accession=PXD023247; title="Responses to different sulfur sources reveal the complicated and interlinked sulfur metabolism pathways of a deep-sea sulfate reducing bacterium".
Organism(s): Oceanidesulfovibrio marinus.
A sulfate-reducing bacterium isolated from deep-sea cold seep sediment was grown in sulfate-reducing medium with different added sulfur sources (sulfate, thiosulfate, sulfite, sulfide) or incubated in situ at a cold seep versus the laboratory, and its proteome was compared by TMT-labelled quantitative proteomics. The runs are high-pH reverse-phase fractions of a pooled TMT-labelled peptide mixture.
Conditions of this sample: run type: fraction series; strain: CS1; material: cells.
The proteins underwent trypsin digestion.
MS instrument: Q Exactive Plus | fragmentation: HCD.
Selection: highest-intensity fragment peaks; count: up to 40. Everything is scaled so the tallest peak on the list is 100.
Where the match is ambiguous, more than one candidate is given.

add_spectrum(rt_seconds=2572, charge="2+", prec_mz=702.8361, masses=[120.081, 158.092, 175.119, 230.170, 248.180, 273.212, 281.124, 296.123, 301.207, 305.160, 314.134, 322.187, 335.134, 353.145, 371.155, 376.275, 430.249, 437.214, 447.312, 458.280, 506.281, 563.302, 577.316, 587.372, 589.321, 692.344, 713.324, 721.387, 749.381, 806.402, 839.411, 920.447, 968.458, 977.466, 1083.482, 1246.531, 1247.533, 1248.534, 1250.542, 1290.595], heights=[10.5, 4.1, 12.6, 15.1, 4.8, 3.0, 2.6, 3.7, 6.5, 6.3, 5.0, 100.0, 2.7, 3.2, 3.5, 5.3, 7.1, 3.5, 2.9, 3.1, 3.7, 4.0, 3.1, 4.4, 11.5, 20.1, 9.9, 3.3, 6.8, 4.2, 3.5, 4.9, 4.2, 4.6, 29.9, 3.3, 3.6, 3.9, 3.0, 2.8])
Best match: [TMT6plex]-AEFDFEDFR (99%)
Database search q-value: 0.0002
Species: Oceanidesulfovibrio marinus
Measured neutral mass: 1403.658 Da
Annotation:
120.081: Imm-F
158.092: y1-NH3
175.119: y1
230.170: cleaved tag
273.212: a1
301.207: b1
305.160: y2-NH3
322.187: y2
430.249: b2
437.214: y3
577.316: b3
692.344: b4
713.324: y5
839.411: b5
968.458: b6
1083.482: b7